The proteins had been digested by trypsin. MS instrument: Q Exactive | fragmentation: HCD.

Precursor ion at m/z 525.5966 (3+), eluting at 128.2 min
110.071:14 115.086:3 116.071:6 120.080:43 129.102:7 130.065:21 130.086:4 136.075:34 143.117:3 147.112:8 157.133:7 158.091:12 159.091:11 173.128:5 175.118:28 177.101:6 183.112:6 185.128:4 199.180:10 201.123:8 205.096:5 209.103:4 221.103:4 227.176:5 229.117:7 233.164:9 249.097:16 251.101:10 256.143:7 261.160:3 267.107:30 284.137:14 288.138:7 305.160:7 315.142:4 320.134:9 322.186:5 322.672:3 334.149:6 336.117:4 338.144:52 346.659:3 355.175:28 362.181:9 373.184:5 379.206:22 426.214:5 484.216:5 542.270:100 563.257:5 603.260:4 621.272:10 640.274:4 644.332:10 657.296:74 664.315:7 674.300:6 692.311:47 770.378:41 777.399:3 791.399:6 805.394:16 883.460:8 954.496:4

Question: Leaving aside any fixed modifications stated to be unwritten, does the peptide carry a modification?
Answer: No modification to report.

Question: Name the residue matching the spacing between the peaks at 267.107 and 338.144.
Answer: The gap equals 71.037 and corresponds to alanine (A), which has a residue mass of 71.037.

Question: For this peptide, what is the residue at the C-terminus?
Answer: The residue is arginine (R).

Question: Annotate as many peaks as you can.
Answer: {"y(1)": 175.12, "y(2)": 322.19, "y(3)": 379.21, "y(4)": 542.27, "y(5)": 657.30, "y(6)": 770.38, "y(7)": 883.46, "y(8)": 954.50, "b(2)": 267.11, "b(3)": 338.14, "b(5)": 621.27, "b(6)": 692.31, "b(6)++": 346.66, "b(7)": 805.39, "y(1)-NH3": 158.09, "y(2)-NH3": 305.16, "y(3)-NH3": 362.18, "y(5)-NH3": 640.27, "b(2)-H2O": 249.10, "b(3)-H2O": 320.13, "b(5)-H2O": 603.26, "b(6)-H2O": 674.30, "a(6)": 664.32, "a(7)": 777.40, "int. AI-CO": 157.13, "int. GF-CO": 177.10, "int. AI": 185.13, "int. IL-CO": 199.18, "int. LD-CO": 201.12, "int. GF": 205.10, "int. HA": 209.10, "int. IL": 227.18, "int. LD": 229.12, "int. PW-CO": 256.14, "int. PW": 284.14, "int. DYG": 336.12, "int. APW": 355.18, "int. APWA": 426.21, "imm. H": 110.07, "imm. F": 120.08, "imm. Y": 136.08, "imm. W": 159.09}

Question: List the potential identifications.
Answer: {"EHAPWAILDYGFR": 0.99}

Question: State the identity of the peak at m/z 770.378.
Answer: m/z 770.378 is due to y(6), that is, the last 6 residues (LDYGFR), charge 1+.